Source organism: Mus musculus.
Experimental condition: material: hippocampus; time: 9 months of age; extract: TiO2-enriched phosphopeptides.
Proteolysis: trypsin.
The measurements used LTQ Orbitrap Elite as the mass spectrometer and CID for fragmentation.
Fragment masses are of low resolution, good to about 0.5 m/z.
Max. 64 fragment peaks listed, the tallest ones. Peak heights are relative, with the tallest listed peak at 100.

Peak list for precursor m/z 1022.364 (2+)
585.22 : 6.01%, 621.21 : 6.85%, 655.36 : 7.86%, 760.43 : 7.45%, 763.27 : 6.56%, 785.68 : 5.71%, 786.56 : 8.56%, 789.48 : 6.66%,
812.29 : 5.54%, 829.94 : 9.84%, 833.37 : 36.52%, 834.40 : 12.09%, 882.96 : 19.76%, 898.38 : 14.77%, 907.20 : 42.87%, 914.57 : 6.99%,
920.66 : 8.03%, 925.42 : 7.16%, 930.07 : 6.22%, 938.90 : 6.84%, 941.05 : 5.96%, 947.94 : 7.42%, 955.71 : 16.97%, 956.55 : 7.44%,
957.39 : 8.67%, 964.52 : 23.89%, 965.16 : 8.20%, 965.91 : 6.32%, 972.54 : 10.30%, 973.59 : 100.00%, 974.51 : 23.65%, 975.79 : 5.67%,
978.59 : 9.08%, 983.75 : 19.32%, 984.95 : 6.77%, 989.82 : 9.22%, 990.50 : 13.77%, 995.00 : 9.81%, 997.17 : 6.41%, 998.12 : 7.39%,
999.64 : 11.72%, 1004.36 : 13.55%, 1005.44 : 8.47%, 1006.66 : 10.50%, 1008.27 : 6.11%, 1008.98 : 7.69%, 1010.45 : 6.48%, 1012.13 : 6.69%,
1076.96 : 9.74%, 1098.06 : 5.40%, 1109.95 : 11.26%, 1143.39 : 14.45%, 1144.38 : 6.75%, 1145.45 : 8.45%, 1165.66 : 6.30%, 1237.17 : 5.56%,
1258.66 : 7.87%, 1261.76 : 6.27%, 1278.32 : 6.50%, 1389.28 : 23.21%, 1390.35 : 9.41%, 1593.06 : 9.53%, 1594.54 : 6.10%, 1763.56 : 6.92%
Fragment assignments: 655.36 y6 | 1145.45 y10 | 812.29 b6 | 1143.39 b9 +SDE | 1389.28 b11 +DM | 1763.56 b15 | 955.71 b16++ +F | 585.22 b5-H3PO4 | 997.17 b8-NH3 | 833.37 b15-H3PO4++ | 907.20 b16-H3PO4++ | 973.59 parent-H3PO4++ | 1144.38 b9 13C | 1390.35 b11 13C
Suggested sequence: KEES(+79.97)EESDEDMGFGLFD
Estimated confidence: fair
Alternatives: KEESEES(+79.97)DEDMGFGLFD (speculative)
Localization is not certain.
Protein: Large ribosomal subunit protein uL10 (Rplp0, P14869); Residues: 301-317; Taxon: Mus musculus